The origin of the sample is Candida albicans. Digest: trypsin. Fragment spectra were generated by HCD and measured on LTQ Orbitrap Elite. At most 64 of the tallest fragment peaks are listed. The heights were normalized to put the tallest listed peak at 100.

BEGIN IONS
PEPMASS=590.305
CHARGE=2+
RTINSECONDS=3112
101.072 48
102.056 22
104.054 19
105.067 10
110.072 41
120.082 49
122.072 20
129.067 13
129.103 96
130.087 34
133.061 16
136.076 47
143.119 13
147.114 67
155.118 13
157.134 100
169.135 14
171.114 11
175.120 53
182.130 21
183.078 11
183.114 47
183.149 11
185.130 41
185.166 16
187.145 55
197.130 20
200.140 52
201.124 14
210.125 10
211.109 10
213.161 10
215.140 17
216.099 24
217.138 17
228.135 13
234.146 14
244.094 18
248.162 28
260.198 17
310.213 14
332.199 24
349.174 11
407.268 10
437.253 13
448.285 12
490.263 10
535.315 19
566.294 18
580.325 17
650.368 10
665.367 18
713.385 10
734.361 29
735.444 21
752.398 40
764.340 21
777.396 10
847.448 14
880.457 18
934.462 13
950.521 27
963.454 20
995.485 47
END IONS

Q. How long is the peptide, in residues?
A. Number of residues: 10.

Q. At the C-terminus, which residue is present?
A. R, arginine.

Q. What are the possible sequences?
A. AIDQSVEYVR, high

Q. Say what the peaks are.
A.
- 101.07: imm. Q
- 102.06: imm. E
- 136.08: imm. Y
- 157.13: a2
- 175.12: y1
- 185.13: b2
- 437.25: y3
- 566.29: y4
- 665.37: y5
- 752.40: y6
- 880.46: y7
- 995.49: y8

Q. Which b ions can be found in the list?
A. b2.

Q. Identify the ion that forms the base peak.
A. The ion a2 accounts for m/z 157.134: the first 2 residues (AI), charge 1+, minus CO.

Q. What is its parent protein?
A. Alcohol dehydrogenase 1 (ADH1, P43067), residues 254 to 263; number of other genes with the same peptide: 1.